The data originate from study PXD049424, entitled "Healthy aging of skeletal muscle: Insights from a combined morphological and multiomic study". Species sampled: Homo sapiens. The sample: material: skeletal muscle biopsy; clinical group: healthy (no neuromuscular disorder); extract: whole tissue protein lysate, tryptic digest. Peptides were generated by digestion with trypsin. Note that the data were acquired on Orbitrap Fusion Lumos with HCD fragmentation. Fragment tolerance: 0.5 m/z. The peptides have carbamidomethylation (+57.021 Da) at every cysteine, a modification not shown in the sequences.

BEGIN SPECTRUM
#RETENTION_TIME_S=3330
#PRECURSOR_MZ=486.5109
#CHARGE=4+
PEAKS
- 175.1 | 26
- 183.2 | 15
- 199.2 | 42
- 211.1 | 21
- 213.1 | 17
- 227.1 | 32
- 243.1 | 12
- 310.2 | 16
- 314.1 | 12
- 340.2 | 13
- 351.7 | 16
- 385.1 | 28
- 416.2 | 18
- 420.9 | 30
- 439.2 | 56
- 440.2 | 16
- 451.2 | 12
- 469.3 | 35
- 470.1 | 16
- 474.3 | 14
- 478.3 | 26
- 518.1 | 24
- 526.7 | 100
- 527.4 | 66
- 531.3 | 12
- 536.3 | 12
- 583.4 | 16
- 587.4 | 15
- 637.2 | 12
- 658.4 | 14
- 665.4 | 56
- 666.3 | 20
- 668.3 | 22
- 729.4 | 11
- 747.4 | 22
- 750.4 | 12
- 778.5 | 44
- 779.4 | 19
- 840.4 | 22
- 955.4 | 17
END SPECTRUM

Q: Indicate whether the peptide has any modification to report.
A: Negative.

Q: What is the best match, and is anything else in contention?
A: PIVEPEILPDGDHDLKR (prob. 99%)

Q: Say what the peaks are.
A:
- 175.1: y(1)
- 183.2: a(2)
- 211.1: b(2)
- 310.2: b(3)
- 351.7: y(9)+++
- 416.2: y(3)
- 420.9: y(7)++
- 439.2: b(4)
- 440.2: b(4) 13C
- 478.3: y(8)++
- 526.7: y(9)++
- 531.3: y(4)
- 536.3: b(5)
- 583.4: y(10)++
- 665.4: b(6)
- 666.3: b(6) 13C
- 668.3: y(5)
- 778.5: b(7)
- 779.4: b(7) 13C
- 840.4: y(7)
- 955.4: y(8)

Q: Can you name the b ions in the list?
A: b2, b3, b4, b5, b6 and b7.

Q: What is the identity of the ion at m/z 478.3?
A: m/z 478.3 represents y(8)++, namely the last 8 residues (DGDHDLKR), charge 2+.

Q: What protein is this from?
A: Fructose-bisphosphate aldolase C (ALDOC, P09972), residues 185 to 201; the same sequence is also encoded elsewhere (other genes: 1).